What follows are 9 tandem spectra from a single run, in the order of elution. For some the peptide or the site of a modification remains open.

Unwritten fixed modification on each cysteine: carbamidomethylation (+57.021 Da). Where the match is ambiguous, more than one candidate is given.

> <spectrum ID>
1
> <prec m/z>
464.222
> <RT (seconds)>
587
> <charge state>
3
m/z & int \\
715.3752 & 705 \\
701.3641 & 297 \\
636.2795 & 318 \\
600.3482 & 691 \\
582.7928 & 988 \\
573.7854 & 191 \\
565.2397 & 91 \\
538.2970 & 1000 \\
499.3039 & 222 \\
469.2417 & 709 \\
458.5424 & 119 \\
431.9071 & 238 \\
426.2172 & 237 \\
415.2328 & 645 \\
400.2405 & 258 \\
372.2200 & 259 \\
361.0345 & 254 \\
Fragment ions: 499.30 = y(4); 600.35 = y(5); 715.38 = y(6); 372.22 = b(4); 582.79 = y(11)-H3PO4 2+; 458.54 = precursor-NH3 3+
Leading candidate: KGSVS[Phospho]HDTVQPR
Posterior probability: 50%
Not ruled out: KGS[Phospho]VSHDTVQPR (prob. 35%)
The doubt is over which residue is modified.

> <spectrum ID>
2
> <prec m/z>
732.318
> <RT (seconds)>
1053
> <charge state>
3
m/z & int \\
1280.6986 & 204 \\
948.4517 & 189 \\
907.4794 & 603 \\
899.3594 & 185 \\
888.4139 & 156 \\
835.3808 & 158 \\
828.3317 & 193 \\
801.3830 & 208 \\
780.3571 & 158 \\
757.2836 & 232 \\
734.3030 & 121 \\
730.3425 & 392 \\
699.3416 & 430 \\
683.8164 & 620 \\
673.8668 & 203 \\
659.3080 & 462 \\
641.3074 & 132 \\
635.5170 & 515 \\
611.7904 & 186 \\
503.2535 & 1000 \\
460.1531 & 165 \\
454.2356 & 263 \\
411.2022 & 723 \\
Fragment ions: 503.25 = y(5); 757.28 = y(7); 828.33 = y(8); 899.36 = y(9); 411.20 = b(6); 780.36 = b(11); 948.45 = b(13); 659.31 = y(7)-H3PO4; 730.34 = y(8)-H3PO4; 801.38 = y(9)-H3PO4; 888.41 = y(10)-H3PO4
Leading candidate: GGPGAAPGGASPASSSSAASS[Phospho]PSSGR
Posterior probability: 80%
Not ruled out: GGPGAAPGGASPASSSSAAS[Phospho]SPSSGR (prob. 10%)
The doubt is over which residue is modified.

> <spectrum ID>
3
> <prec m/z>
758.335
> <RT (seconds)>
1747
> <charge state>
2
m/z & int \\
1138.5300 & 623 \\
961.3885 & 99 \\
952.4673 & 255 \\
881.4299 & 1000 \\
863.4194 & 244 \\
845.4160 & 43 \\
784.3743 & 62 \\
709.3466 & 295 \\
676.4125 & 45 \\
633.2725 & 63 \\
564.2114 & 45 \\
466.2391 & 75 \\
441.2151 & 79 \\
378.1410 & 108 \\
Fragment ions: 784.37 = y(7); 881.43 = y(8); 441.22 = y(8) 2+; 952.47 = y(9); 1138.53 = y(11); 378.14 = b(3); 564.21 = b(5); 863.42 = y(8)-H2O; 709.35 = precursor-H3PO4 2+
Leading candidate: S[Phospho]PLGEAPPGTPPCR
Posterior probability: 90%

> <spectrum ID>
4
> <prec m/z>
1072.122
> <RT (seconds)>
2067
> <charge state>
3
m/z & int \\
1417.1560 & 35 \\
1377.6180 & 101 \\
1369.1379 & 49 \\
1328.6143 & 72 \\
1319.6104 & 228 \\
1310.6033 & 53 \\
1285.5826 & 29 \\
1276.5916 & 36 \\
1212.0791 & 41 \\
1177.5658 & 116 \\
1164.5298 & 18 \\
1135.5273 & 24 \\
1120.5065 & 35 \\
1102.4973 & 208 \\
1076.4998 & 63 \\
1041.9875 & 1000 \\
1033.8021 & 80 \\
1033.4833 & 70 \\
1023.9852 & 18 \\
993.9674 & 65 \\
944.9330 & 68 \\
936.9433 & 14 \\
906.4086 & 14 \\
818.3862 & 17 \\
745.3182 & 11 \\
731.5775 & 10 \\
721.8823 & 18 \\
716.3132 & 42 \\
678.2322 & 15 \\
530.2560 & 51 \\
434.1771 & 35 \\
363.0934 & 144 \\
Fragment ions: 530.26 = y(4); 818.39 = y(6); 1177.57 = y(9); 944.93 = y(15) 2+; 1041.99 = y(17) 2+; 363.09 = b(3); 678.23 = b(6); 1033.48 = y(17)-NH3 2+; 1076.50 = y(18)-H3PO4 2+
Leading candidate: CSDVSELSSS[Phospho]PPGPYHQEPYVCKPEER
Posterior probability: 85%

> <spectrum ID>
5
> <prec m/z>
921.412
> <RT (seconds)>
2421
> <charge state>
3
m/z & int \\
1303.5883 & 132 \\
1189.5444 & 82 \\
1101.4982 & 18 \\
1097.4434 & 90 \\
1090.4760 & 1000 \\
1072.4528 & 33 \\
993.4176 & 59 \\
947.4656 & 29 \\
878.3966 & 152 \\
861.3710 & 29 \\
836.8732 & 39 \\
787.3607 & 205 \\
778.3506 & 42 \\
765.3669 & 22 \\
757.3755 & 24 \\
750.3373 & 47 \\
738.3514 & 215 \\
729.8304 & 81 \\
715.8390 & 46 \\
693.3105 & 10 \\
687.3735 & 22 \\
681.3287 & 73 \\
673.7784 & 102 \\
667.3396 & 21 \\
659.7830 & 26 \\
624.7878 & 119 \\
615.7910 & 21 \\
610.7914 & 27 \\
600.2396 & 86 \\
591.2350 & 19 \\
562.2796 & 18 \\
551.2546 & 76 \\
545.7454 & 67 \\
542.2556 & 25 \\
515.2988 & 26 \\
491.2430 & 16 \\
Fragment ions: 491.24 = y(4); 562.28 = y(5); 693.31 = y(6); 750.34 = y(7); 878.40 = y(8); 993.42 = y(9); 1090.48 = y(10); 545.75 = y(10) 2+; 1189.54 = y(11); 1303.59 = y(12); 600.24 = b(10) 2+; 673.78 = b(11) 2+; 836.87 = b(14) 2+; 861.37 = y(8)-NH3; 1072.45 = y(10)-H2O; 757.38 = b(7)-H3PO4; 1101.50 = b(10)-H3PO4; 551.25 = b(10)-H3PO4 2+; 591.24 = b(10)-H2O 2+; 624.79 = b(11)-H3PO4 2+; 681.33 = b(12)-H3PO4 2+; 738.35 = b(13)-H3PO4 2+; 778.35 = b(13)-H2O 2+
Leading candidate: ARPPS[Phospho]EHNTEFLNVPDQGMAGMQR
Posterior probability: 85%
Not ruled out: ARPPSEHNT[Phospho]EFLNVPDQGMAGMQR (prob. 15%)
The doubt is over which residue is modified.

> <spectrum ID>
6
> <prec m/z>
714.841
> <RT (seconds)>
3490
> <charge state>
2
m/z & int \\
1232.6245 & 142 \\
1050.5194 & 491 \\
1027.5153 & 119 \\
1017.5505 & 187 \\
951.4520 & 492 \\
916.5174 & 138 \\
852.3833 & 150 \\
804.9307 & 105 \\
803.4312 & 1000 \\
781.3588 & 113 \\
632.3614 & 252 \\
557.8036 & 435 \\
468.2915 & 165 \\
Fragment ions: 803.43 = y(7); 916.52 = y(8); 1017.55 = y(9); 557.80 = y(10) 2+
Leading candidate: S[Phospho]FPTLPTLTESR
Posterior probability: 90%

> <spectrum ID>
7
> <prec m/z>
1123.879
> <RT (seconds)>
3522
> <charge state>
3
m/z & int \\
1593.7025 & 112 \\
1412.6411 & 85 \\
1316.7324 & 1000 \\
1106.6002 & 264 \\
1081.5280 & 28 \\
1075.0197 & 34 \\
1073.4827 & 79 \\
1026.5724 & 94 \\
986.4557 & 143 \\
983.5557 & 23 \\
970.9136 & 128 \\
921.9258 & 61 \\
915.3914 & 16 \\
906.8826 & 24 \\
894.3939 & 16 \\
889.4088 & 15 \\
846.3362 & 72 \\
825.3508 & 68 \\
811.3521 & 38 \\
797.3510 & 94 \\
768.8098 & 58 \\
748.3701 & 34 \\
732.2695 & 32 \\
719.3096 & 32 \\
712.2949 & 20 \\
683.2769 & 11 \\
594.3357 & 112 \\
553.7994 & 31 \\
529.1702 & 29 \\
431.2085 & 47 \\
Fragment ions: 594.34 = y(5); 1106.60 = y(10); 553.80 = y(10) 2+; 1316.73 = y(12); 768.81 = b(15) 2+; 825.35 = b(16) 2+; 906.88 = b(17) 2+; 970.91 = b(18) 2+; 431.21 = b(4)-H3PO4; 921.93 = b(18)-H3PO4 2+
Leading candidate: [Gln->pyro-Glu]-QHS[Phospho]LPSSEHLGADGGLYQIPLPSSQIPPQPR
Posterior probability: 50%
Not ruled out: [Gln->pyro-Glu]-QHSLPSS[Phospho]EHLGADGGLYQIPLPSSQIPPQPR (prob. 20%); [Gln->pyro-Glu]-QHSLPS[Phospho]SEHLGADGGLYQIPLPSSQIPPQPR (prob. 20%)
The doubt is over which residue is modified.

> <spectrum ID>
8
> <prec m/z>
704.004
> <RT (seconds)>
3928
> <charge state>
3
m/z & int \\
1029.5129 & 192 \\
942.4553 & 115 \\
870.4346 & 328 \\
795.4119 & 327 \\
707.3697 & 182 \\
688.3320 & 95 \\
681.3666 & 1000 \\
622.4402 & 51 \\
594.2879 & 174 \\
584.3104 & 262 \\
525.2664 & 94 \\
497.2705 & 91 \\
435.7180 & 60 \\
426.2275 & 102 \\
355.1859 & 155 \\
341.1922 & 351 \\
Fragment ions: 584.31 = y(5); 681.37 = y(6); 341.19 = y(6) 2+; 795.41 = y(7); 1029.51 = y(9); 594.29 = b(7)-H3PO4; 707.37 = b(8)-H3PO4; 870.43 = b(9)-H3PO4; 525.27 = internal-PAGDAL
Leading candidate: S[Phospho]LPAGDALYLSFNPPQPSR
Posterior probability: 90%

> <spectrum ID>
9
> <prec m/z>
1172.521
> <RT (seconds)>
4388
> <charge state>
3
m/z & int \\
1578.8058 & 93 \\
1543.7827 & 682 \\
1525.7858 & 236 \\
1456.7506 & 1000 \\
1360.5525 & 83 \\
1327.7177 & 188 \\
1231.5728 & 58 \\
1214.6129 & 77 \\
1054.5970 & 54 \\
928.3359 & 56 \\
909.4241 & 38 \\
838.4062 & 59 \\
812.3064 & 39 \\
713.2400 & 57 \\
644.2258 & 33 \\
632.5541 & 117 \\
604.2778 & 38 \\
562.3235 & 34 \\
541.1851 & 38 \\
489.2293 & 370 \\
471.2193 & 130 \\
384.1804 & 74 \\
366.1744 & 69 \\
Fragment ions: 562.32 = b(5); 1054.60 = b(9); 1214.61 = b(10); 1327.72 = b(11); 1456.75 = b(12); 1543.78 = b(13); 471.22 = y(5)-H3PO4; 1525.79 = b(13)-H2O
Leading candidate: LITSFLELHCLESPTELSQSSDSEAGDPASQS[Phospho]
Posterior probability: 15%
Not ruled out: LITSFLELHCLESPTELSQSSDSEAGDPAS[Phospho]QS (prob. 10%); LITSFLELHCLESPTELSQSSDS[Phospho]EAGDPASQS (prob. 5%); LITSFLELHCLESPTELSQSS[Phospho]DSEAGDPASQS (prob. 5%)
The doubt is over which residue is modified.

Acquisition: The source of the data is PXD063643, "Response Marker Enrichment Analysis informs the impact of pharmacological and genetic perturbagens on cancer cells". The sample was taken from Homo sapiens. The sample: strain: MV4-11; material: acute myeloid leukaemia cell line cells; health: acute myeloid leukaemia; treatment: cytarabine; dose: 2 µM; time: 2 h; extract: phosphopeptide enrichment (TiO2). Cleavage enzyme: trypsin. The peptides were measured on Q Exactive.